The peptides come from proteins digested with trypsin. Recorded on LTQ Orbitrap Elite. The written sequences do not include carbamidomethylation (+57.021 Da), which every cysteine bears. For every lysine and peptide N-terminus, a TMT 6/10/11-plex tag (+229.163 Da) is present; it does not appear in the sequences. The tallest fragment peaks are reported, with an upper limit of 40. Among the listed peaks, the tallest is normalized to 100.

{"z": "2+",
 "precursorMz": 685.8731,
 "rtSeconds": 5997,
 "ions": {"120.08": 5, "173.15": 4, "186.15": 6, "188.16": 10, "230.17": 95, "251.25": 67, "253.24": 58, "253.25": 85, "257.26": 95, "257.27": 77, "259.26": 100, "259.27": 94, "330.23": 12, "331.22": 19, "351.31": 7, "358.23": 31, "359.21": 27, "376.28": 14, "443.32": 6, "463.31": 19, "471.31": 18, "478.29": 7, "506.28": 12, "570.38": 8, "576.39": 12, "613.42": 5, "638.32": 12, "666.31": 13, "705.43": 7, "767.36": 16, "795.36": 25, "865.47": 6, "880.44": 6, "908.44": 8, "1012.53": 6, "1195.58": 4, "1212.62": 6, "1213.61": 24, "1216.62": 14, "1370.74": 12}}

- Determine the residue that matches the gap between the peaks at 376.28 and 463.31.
  The interval measures 87.03 and matches serine (S), residue mass 87.03.

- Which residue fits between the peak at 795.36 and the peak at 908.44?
  Observed 113.08, residue mass 113.08, matched to leucine or isoleucine (L/I).

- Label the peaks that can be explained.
  immonium F	120.08
whole tag	230.17
a1	331.22
b1	359.21
y1	376.28
y2	463.31
a2	478.29
b2	506.28
y3	576.39
a3	638.32
b3	666.31
y4	705.43
a4	767.36
b4	795.36
y5	865.47
a5	880.44
b5	908.44
y6	1012.53
parent	1370.74

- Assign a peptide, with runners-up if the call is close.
  EFCELSK [99%]

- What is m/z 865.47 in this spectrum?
  Ion: y5. m/z: 865.47. Corresponds to the last 5 residues (CELSK), charge 1+.

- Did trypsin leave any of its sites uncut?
  Missed cleavages: none.